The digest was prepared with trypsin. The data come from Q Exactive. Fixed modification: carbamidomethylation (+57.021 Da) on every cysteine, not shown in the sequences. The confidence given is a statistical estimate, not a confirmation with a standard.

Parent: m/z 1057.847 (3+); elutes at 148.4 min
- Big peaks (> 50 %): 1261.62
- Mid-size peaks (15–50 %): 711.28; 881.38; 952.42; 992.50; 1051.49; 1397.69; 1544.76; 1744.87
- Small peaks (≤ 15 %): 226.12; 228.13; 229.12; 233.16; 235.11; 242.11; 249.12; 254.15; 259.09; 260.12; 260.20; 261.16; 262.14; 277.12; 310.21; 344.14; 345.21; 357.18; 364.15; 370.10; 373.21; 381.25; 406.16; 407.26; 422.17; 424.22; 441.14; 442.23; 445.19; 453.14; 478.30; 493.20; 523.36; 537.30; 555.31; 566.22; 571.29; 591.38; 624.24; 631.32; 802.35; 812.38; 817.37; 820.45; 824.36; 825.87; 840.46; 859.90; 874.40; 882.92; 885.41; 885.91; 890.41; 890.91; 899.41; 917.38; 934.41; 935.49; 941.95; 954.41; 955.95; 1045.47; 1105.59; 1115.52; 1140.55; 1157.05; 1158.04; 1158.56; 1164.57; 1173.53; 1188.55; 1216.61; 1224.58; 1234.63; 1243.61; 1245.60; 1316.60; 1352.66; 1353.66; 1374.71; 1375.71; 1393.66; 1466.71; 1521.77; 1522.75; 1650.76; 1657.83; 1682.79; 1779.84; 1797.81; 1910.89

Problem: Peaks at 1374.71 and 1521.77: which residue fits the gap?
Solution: gap=147.06; residue=phenylalanine (F); residue mass=147.07

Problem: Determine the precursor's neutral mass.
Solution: It is 3170.519 Da, since (m/z − 1.00728) × 3 gives that value.

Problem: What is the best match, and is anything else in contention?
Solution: DLDTNKDDKLSFEEFLPLVAGLSMACDK - 99%

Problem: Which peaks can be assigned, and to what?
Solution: y12 1261.62 | y9 952.42 | y8 881.38 | y10 1051.49 | y6 711.28 | b2 229.12 | b16 1910.89 | y12 2+ 631.32 | b3 344.14 | b10 1158.56 | y11 1164.57 | y4 493.20 | b15 2+ 899.41 | PLV internal 310.21 | y3 422.17 | FE internal 277.12 | b16 2+ 955.95 | b8 917.38 | y13 13C 1375.71 | y13 1374.71 | FEE internal 406.16 | y9-H2O 934.41 | y5 624.24 | b7 802.35 | FL-CO internal 233.16 | b14 2+ 825.87 | b9 1045.47 | y7 824.36 | b11 1245.60 | SF internal 235.11 | b4 445.19 | y14 1521.77 | b15-H2O 2+ 13C 890.91 | b14-NH3 2+ 817.37 | EE internal 259.09 | b15 1797.81 | FE-CO internal 249.12 | PLVA internal 381.25 | y12-H2O 1243.61 | b10-H2O 1140.55 | FL internal 261.16 | VAG internal 228.13 | SFE internal 364.15 | b15-H2O 2+ 890.41 | y2 262.14

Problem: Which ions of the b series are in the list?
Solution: b2, b3, b4, b7, b8, b9, b10, b11, b14, b15 and b16.

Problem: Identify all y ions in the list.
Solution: y2, y3, y4, y5, y6, y7, y8, y9, y10, y11, y12, y13 and y14.

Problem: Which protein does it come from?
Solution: Protein S100-A1-like (LOC115566668, A0A671W834), residues 131 to 158 (shared; other genes: 1).

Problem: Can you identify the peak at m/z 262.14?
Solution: m/z 262.14 = y2; the last 2 residues (DK), charge 1+.